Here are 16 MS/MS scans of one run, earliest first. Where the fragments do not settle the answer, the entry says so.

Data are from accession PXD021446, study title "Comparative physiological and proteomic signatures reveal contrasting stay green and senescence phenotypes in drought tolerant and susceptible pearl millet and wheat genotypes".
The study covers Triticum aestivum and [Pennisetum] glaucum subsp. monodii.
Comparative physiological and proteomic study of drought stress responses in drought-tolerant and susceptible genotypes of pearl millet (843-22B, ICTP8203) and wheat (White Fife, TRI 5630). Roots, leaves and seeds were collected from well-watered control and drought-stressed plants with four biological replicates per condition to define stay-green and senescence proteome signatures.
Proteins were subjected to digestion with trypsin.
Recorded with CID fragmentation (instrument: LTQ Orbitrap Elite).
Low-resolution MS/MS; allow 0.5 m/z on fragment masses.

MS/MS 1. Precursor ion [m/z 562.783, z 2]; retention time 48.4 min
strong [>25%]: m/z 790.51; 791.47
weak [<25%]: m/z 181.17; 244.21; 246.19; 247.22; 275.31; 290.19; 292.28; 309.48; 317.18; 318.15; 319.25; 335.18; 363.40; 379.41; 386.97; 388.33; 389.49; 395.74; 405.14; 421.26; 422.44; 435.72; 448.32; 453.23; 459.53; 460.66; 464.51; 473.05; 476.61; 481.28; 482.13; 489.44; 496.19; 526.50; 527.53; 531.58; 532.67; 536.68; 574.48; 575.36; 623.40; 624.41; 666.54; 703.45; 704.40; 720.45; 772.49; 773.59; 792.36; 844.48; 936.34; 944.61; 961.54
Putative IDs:
* YK[+43.0058]SEDAAAVK - 0.90
PTMs: carbamylation on K2; Chemical formula: C48H77N13O18
Fragment assignments:
| m/z | ion |
|---|---|
| 790.51 | y8 |
| 791.47 | y8 13C |
| 335.18 | b2 |
| 703.45 | y7 |
| 459.53 | y5 |
| 318.15 | b2-NH3 |
| 574.48 | y6 |
| 944.61 | y9-NH3 |
| 422.44 | b3 |
| 460.66 | y5 13C |
| 772.49 | y8-H2O |
| 388.33 | y4 |
| 704.40 | y7 13C |

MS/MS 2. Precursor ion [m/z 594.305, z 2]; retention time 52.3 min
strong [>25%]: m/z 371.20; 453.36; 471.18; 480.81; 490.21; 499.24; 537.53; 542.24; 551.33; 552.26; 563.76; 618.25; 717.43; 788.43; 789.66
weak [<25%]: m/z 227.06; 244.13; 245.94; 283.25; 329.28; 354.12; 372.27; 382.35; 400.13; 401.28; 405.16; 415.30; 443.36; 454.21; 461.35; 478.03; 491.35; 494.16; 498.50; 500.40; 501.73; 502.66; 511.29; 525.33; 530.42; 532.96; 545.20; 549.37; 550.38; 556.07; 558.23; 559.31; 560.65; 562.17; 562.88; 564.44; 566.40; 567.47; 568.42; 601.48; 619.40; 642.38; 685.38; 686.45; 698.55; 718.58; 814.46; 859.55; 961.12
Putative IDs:
* AGVTAAVQN[+0.9840]EAR - 0.95
PTMs: deamidation on N9; Chemical formula: C48H82N16O19
Fragment assignments:
| m/z | ion |
|---|---|
| 618.25 | y5 |
| 788.43 | y7 |
| 717.43 | y6 |
| 490.21 | y4 |
| 480.81 | y9 2+ |
| 453.36 | b6-H2O |
| 471.18 | b6 |
| 859.55 | y8 |
| 718.58 | y6 13C |
| 698.55 | b8 |
| 619.40 | y5 13C |
| 382.35 | b5-H2O |
| 400.13 | b5 |
| 329.28 | b4 |
| 530.42 | y10 2+ |
| 491.35 | y4 13C |
| 454.21 | b6-H2O 13C |

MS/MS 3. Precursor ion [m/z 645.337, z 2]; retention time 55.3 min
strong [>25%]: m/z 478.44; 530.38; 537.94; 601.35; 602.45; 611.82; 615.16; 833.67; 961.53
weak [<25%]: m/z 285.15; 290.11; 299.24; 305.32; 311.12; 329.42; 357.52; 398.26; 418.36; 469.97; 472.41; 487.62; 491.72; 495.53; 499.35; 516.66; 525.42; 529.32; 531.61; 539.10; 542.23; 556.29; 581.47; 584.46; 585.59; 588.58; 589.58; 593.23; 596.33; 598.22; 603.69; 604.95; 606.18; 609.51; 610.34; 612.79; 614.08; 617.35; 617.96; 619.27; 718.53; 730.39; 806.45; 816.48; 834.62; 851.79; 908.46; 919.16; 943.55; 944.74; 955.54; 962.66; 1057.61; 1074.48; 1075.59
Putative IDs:
* NTIQDEK[+43.0058]IASK - 0.75
* something else - 0.25
Fragment assignments:
| m/z | ion |
|---|---|
| 961.53 | y8 |
| 833.67 | y7 |
| 537.94 | y9 2+ |
| 305.32 | y3 |
| 962.66 | y8 13C |
| 329.42 | b3 |
| 588.58 | y10 2+ |
| 418.36 | y4 |
| 718.53 | y6 |
| 834.62 | y7 13C |
| 472.41 | y8-H2O 2+ |

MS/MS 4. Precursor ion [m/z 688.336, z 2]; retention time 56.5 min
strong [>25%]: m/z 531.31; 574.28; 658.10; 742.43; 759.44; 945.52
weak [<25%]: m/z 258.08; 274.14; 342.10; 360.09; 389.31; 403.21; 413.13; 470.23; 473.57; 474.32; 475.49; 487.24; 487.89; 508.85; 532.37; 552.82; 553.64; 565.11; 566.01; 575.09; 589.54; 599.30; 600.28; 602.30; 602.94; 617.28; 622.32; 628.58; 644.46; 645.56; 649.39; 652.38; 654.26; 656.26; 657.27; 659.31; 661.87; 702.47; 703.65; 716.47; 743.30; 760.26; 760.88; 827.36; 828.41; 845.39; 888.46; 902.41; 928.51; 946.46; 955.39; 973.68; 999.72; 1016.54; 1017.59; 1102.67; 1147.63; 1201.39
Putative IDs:
* EVMAGEGK[+43.0058]GAEVR - 0.90
PTMs: carbamylation on K8; Chemical formula: C55H94N18O21S
Fragment assignments:
| m/z | ion |
|---|---|
| 531.31 | y5 |
| 759.44 | y7 |
| 574.28 | y11 2+ |
| 945.52 | y9 |
| 742.43 | y7-NH3 |
| 274.14 | y2 |
| 403.21 | y3 |
| 599.30 | b6-H2O |
| 946.46 | y9 13C |
| 508.85 | y10 2+ |
| 342.10 | b3-H2O |
| 1016.54 | y10 |
| 413.13 | b4-H2O |
| 888.46 | y8 |
| 532.37 | y5 13C |
| 902.41 | b9 |
| 928.51 | y9-NH3 |
| 617.28 | b6 |
| 470.23 | b5-H2O |
| 474.32 | y4 |
| 743.30 | y7-NH3 13C |
| 702.47 | y6 |
| 1017.59 | y10 13C |
| 1147.63 | y11 |
| 845.39 | b8 |
| 828.41 | b8-NH3 |
| 827.36 | b8-H2O |
| 360.09 | b3 |
| 1102.67 | b11 |
| 955.39 | b10-H2O |
| 656.26 | b7-H2O |
| 760.26 | y7 13C |
| 487.24 | b10 2+ |

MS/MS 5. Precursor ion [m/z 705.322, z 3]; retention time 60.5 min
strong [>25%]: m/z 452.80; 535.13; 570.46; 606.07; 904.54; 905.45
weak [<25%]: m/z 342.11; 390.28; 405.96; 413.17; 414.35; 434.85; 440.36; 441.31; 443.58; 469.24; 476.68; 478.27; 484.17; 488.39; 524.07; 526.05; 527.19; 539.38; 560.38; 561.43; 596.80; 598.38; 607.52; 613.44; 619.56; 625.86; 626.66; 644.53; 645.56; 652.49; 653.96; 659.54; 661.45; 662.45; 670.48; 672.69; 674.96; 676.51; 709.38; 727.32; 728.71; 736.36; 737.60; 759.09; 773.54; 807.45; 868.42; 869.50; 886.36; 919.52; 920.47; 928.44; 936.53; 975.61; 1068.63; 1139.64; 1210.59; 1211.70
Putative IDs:
* EEPK[+43.0058]AEPEDAAPAEETTTR - 0.60
* [+43.0058]-EEPKAEPEDAAPAEETTTR - 0.20
* something else - 0.20
Fragment assignments for the first candidate:
| m/z | ion |
|---|---|
| 904.54 | y8 |
| 452.80 | y8 2+ |
| 570.46 | b10 2+ |
| 606.07 | b11 2+ |
| 905.45 | y8 13C |
| 535.13 | b9 2+ |
| 607.52 | y5 |
| 1210.59 | b11 |
| 727.32 | b6 |
| 561.43 | b10-H2O 2+ |
| 736.36 | y6 |
| 526.05 | b9-H2O 2+ |
| 413.17 | b7 2+ |
| 1211.70 | b11 13C |
| 709.38 | b6-H2O |
| 478.27 | y4 |
| 975.61 | y9 |
| 598.38 | b5 |
| 759.09 | y14 2+ |
| 936.53 | b8-NH3 |
| 1068.63 | b9 |
| 1139.64 | b10 |
| 488.39 | y9 2+ |
| 928.44 | y17 2+ |

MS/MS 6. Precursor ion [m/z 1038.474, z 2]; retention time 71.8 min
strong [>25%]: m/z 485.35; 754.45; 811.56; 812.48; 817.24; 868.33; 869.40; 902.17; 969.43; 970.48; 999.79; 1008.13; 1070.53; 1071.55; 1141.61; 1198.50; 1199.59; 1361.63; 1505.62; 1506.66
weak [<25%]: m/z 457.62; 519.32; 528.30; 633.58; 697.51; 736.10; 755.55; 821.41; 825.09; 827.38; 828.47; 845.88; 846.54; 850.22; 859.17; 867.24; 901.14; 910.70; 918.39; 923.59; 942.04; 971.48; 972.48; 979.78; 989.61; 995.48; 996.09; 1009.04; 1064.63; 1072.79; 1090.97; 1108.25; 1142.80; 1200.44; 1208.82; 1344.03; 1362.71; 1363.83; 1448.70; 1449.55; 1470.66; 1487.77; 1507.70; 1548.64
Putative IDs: no peptide assigned

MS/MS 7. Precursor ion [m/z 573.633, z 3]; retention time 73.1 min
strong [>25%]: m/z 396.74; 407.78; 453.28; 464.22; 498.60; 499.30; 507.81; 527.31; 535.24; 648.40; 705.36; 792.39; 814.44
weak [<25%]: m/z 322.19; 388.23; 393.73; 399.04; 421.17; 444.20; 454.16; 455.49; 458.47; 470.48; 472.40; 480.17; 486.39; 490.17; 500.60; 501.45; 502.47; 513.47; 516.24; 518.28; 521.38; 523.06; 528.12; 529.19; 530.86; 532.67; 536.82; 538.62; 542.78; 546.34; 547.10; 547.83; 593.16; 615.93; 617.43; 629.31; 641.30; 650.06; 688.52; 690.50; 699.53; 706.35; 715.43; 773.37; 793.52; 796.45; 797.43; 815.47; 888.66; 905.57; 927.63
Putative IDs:
* QATK[+43.0058]DAGVISGLNVM[+15.9949]R - 0.75
* [+43.0058]-QATKDAGVISGLNVM[+15.9949]R - 0.10
* something else - 0.15
Fragment assignments for the first candidate:
| m/z | ion |
|---|---|
| 814.44 | b8 |
| 705.36 | y6 |
| 792.39 | y7 |
| 535.24 | y4 |
| 464.22 | b9 2+ |
| 453.28 | y8 2+ |
| 527.31 | b11-H2O 2+ |
| 648.40 | y5 |
| 396.74 | y7 2+ |
| 507.81 | b10 2+ |
| 407.78 | b8 2+ |
| 699.53 | b14 2+ |
| 421.17 | y3 |
| 322.19 | y2 |
| 793.52 | y7 13C |
| 706.35 | y6 13C |
| 815.47 | b8 13C |
| 905.57 | y8 |
| 650.06 | b13 2+ |
| 444.20 | a4 or y8-H2O 2+ |

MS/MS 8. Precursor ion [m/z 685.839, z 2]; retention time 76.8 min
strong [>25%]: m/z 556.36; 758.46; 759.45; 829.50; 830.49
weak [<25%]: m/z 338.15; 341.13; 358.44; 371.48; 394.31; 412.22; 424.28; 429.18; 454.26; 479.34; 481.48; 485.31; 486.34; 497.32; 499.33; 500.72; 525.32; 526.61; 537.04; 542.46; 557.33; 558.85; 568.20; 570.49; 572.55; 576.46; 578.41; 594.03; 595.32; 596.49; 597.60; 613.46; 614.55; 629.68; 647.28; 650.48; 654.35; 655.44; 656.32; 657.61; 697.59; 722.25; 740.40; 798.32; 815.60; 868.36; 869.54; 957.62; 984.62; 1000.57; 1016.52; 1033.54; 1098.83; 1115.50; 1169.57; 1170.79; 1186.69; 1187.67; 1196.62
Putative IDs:
* ALADK[+43.0058]ASDAFYR - 0.90
PTMs: carbamylation on K5; Chemical formula: C60H91N17O20
Fragment assignments:
| m/z | ion |
|---|---|
| 829.50 | y7 |
| 758.46 | y6 |
| 556.36 | y4 |
| 830.49 | y7 13C |
| 759.45 | y6 13C |
| 485.31 | y3 |
| 594.03 | y10 2+ |
| 525.32 | b5-NH3 |
| 338.15 | y2 |
| 1115.50 | y9 |
| 557.33 | y4 13C |
| 500.72 | y8 2+ |
| 542.46 | b5 |
| 1000.57 | y8 |
| 650.48 | y11 2+ |
| 1169.57 | y10-NH3 |
| 1186.69 | y10 |
| 486.34 | y3 13C |
| 1033.54 | b10 |
| 654.35 | y5-NH3 |
| 869.54 | b9-NH3 |
| 1187.67 | y10 13C |
| 595.32 | b6-H2O |
| 815.60 | b8 |
| 1196.62 | b11 |
| 1016.52 | b10-NH3 |
| 613.46 | b6 |
| 740.40 | y6-H2O |

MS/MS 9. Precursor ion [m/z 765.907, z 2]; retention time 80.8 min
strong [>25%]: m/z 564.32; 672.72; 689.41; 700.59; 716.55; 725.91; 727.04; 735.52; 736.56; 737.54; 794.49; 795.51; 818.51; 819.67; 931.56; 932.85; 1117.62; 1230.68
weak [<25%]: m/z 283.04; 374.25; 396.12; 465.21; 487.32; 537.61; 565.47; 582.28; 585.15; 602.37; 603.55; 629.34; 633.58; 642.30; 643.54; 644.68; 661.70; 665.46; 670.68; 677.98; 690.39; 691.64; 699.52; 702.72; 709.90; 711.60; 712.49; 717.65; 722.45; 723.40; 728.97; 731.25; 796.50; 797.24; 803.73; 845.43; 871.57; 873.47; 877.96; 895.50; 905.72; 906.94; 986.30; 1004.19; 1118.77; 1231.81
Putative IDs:
* EK[+43.0058]ISVLESDIAQR - 0.50
* [+43.0058]-EKISVLESDIAQR - 0.35
* something else - 0.15
Fragment assignments for the first candidate:
| m/z | ion |
|---|---|
| 931.56 | y8 |
| 818.51 | y7 |
| 1117.62 | y10 |
| 689.41 | y6 |
| 819.67 | y7 13C |
| 1230.68 | y11 |
| 602.37 | y5 |
| 1231.81 | y11 13C |
| 690.39 | y6 13C |
| 582.28 | b5-H2O |
| 487.32 | y4 |
| 1118.77 | y10 13C |
| 374.25 | y3 |

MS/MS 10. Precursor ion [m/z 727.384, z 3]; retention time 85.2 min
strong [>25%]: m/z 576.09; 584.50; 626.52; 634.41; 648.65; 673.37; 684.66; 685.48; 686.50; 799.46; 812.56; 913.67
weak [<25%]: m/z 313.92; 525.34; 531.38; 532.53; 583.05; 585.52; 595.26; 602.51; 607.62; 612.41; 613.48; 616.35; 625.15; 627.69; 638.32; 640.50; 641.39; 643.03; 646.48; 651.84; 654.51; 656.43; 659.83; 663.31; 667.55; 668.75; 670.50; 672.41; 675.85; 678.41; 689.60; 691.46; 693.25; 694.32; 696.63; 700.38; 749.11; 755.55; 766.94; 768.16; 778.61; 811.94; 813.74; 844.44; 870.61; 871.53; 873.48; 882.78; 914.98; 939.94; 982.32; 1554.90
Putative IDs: no reliable match

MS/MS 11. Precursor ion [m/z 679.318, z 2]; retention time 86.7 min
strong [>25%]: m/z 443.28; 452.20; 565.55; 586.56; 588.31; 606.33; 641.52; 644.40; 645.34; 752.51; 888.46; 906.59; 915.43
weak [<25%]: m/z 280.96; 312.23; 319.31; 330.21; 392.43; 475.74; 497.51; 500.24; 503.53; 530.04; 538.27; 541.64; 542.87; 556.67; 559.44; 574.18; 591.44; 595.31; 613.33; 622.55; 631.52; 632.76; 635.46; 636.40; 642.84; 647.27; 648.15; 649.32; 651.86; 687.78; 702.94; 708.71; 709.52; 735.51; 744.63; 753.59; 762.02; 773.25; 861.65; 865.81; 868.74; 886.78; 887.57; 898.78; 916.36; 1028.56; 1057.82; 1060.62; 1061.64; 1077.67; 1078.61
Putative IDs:
* DTLLYSNVK[+43.0058]M[+15.9949]D - 0.90
PTMs: carbamylation on K9 and oxidation on M10; Chemical formula: C57H92N14O22S
Fragment assignments:
| m/z | ion |
|---|---|
| 752.51 | y6 |
| 606.33 | b5 |
| 915.43 | y7 |
| 443.28 | b4 |
| 888.46 | b8-H2O |
| 452.20 | y3 |
| 588.31 | b5-H2O |
| 906.59 | b8 |
| 1077.67 | b9 |
| 312.23 | b3-H2O |
| 753.59 | y6 13C |
| 1028.56 | y8 |
| 1078.61 | b9 13C |
| 330.21 | b3 |
| 916.36 | y7 13C |

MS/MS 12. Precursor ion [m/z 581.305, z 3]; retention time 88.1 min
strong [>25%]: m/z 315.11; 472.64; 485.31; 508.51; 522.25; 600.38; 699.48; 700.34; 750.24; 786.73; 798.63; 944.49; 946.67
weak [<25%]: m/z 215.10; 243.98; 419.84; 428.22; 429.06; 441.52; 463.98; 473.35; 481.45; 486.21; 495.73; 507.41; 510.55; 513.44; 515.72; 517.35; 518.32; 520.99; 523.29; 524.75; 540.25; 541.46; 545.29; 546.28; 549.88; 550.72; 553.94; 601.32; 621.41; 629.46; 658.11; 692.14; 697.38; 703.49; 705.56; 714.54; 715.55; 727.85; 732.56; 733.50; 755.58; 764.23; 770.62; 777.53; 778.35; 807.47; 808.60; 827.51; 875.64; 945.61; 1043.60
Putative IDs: no peptide assigned

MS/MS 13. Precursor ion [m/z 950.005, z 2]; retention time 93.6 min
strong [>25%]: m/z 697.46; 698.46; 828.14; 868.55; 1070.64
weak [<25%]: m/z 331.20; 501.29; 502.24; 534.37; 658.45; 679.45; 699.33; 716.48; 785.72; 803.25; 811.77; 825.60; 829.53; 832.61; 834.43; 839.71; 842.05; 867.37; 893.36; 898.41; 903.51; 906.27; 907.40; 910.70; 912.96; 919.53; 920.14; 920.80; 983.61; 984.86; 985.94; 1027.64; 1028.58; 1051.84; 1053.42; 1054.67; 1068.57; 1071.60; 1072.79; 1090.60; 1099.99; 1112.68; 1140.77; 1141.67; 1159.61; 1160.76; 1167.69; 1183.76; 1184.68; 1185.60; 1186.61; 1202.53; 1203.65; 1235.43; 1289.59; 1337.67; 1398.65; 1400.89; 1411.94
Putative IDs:
* AMGVELDLSDK[+43.0058]PVGLGVR - 0.40
* something else - 0.60
Fragment assignments:
| m/z | ion |
|---|---|
| 697.46 | y7 |
| 698.46 | y7 13C |
| 1070.64 | y10 |
| 868.55 | y8 |
| 1071.60 | y10 13C |
| 1202.53 | b11 |
| 983.61 | y9 |
| 1183.76 | y11 |
| 1398.65 | b13 |
| 501.29 | y5 |
| 1184.68 | y11 13C |
| 1203.65 | b11 13C |
| 331.20 | y3 |
| 1411.94 | y13 |
| 829.53 | b8 |
| 716.48 | b7 |
| 679.45 | y7-H2O |
| 898.41 | b9-H2O |

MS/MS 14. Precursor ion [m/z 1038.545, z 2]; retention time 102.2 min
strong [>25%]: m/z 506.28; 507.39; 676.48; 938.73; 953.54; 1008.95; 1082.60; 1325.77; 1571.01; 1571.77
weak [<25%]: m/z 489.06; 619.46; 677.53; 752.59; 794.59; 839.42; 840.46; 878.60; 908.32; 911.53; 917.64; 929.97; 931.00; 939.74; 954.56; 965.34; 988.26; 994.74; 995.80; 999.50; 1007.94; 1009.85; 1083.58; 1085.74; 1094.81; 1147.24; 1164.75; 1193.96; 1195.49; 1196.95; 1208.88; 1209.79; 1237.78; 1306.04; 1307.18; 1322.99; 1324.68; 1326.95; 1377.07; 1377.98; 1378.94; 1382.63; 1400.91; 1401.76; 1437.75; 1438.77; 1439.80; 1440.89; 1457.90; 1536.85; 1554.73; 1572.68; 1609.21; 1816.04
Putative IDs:
* EAPK[+43.0058]AVIELENYGLPFSR - 0.85
* something else - 0.15
PTMs: carbamylation on K4; Chemical formula: C94H146N24O29
Fragment assignments:
| m/z | ion |
|---|---|
| 938.73 | y16 2+ |
| 506.28 | y4 |
| 507.39 | y4 13C |
| 676.48 | y6 |
| 1571.01 | b14 |
| 953.54 | y8 |
| 1082.60 | y9 |
| 1324.68 | y11 |
| 1195.49 | y10 |
| 1437.75 | y12 |
| 1083.58 | y9 13C |
| 839.42 | y7 |
| 1438.77 | y12 13C |
| 1382.63 | b12-H2O |
| 1457.90 | b13 |
| 1237.78 | b11 |
| 954.56 | y8 13C |
| 619.46 | y5 |
| 1536.85 | y13 |
| 840.46 | y7 13C |
| 752.59 | b7 |

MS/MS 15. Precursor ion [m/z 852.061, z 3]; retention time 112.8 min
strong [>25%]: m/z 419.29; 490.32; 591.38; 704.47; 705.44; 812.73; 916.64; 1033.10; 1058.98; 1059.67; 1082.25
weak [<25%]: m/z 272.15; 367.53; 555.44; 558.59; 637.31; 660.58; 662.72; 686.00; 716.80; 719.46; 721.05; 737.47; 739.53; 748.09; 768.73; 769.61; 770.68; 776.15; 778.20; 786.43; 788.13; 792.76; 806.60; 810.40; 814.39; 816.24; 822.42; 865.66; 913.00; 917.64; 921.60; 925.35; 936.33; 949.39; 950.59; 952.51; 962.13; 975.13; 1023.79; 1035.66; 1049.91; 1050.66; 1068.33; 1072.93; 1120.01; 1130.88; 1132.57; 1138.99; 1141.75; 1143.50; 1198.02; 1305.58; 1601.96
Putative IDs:
* IYDPDTETFDSGMETFLTAFPR picked at isotope +1 - 0.90
PTMs: none; Chemical formula: C115H165N25O39S
Fragment assignments:
| m/z | ion |
|---|---|
| 1058.98 | b19-H2O 2+ |
| 704.47 | y6 |
| 591.38 | y5 |
| 490.32 | y4 |
| 419.29 | y3 |
| 1033.10 | y18 2+ |
| 1141.75 | b20 2+ |
| 952.51 | y8 |
| 1138.99 | y20 2+ |
| 272.15 | y2 |
| 1132.57 | b20-H2O 2+ |
| 925.35 | b16 2+ or y16 2+ |
| 1068.33 | b19 2+ |

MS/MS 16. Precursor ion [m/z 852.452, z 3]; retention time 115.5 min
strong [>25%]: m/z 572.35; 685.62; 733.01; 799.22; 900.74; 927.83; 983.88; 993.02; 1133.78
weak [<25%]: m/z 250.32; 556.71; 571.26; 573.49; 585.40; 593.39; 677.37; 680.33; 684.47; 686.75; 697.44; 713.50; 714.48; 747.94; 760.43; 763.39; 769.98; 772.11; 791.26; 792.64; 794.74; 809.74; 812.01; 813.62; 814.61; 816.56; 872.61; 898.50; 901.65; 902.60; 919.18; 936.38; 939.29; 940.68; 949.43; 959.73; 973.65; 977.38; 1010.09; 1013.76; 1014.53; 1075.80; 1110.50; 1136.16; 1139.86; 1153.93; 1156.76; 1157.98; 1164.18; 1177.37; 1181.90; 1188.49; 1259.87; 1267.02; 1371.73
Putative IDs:
* GWETENVEEIALK[+43.0058]ISQLPLASGK - 0.25
* something else - 0.75
Fragment assignments:
| m/z | ion |
|---|---|
| 572.35 | y6 |
| 900.74 | y9 |
| 685.62 | y7 |
| 983.88 | b17-H2O 2+ |
| 813.62 | y8 |
| 772.11 | b13 2+ |
| 1013.76 | y10 |
| 1156.76 | y21 2+ |
| 585.40 | b5-H2O |
| 977.38 | y18 2+ |
| 816.56 | b7 |
| 573.49 | y6 13C |
| 1371.73 | b12 |
| 936.38 | b16 2+ |
| 901.65 | y9 13C |